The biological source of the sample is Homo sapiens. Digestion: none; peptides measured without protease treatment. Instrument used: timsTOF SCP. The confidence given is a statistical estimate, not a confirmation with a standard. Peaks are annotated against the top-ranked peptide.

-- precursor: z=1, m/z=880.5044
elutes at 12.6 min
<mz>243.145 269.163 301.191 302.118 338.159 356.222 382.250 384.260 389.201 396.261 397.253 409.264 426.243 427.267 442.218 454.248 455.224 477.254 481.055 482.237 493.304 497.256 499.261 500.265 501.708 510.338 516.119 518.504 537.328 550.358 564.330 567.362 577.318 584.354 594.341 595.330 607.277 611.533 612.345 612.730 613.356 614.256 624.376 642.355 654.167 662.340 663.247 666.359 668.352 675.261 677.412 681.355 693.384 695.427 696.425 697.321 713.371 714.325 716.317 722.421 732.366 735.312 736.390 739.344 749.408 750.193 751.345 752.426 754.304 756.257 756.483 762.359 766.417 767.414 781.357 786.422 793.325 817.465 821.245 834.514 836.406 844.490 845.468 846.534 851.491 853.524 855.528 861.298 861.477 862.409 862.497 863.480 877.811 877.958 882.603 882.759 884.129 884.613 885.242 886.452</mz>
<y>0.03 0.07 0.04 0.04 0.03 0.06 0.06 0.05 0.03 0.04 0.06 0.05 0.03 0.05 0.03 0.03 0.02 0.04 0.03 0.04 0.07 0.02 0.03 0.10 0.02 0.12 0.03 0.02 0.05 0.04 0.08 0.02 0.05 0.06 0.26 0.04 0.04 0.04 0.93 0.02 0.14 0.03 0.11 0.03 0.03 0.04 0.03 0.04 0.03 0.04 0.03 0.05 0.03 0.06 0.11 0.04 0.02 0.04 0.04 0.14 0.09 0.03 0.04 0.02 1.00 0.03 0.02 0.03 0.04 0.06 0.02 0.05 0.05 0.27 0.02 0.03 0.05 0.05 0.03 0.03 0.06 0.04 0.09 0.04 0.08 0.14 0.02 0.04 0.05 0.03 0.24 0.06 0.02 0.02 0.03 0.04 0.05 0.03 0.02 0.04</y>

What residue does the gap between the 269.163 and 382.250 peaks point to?
The spacing of 113.087 matches leucine or isoleucine (L/I), whose residue mass is 113.084.

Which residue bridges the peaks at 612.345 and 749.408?
They sit 137.063 apart, and that matches histidine (H) (residue mass 137.059).

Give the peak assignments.
mz,ion
269.163,y2
382.250,y3
510.338,y4
567.362,y5
624.376,y6
695.427,y7
499.261,b6
612.345,b7
749.408,b8
493.304,y4-NH3
482.237,b6-NH3
594.341,b7-H2O
595.330,b7-NH3
732.366,b8-NH3
584.354,a7
862.497,prec-H2O
863.480,prec-NH3
243.145,GGK internal
613.356,b7 iso1

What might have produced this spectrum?
GQAGGKLHI
Match confidence: 99%
Could also be: -

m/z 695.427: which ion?
What appears at m/z 695.427 is y7, namely the last 7 residues (AGGKLHI), charge 1+.